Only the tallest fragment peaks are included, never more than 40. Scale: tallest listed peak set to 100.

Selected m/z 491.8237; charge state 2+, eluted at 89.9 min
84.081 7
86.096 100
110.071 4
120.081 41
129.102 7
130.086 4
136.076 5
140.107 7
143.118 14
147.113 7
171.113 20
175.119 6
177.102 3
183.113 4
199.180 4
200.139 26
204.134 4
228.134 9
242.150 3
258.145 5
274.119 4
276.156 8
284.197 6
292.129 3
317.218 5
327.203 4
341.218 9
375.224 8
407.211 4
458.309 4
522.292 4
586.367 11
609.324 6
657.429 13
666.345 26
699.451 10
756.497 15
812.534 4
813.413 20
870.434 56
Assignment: GLLLQK(+56.03)VR (very likely)
Modified residues: propionylation on K6; Molecular formula: C45H83N13O11; Error: -0.7 ppm; Backbone bonds with an ion: 5 of 7; Protein's organism: Homo sapiens; Observed mass: 981.633 Da
Fragment ions: 175.12 (y1); 458.31 (y3); 586.37 (y4); 699.45 (y5); 812.53 (y6); 171.11 (b2); 284.20 (b3); 143.12 (a2); 86.10 (immonium L/I)

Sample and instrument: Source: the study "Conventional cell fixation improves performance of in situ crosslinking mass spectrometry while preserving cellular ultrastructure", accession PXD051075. Species listed for the study: Escherichia coli and Homo sapiens. Conditions of this sample: strain: A549; material: cells; treatment: 4% formaldehyde fixation; dose: 1 mM labeling reagent; time: 30 min labeling; medium: Ham's F-12K with 10% FBS. The sample was digested using trypsin. Setup: Orbitrap Eclipse, HCD.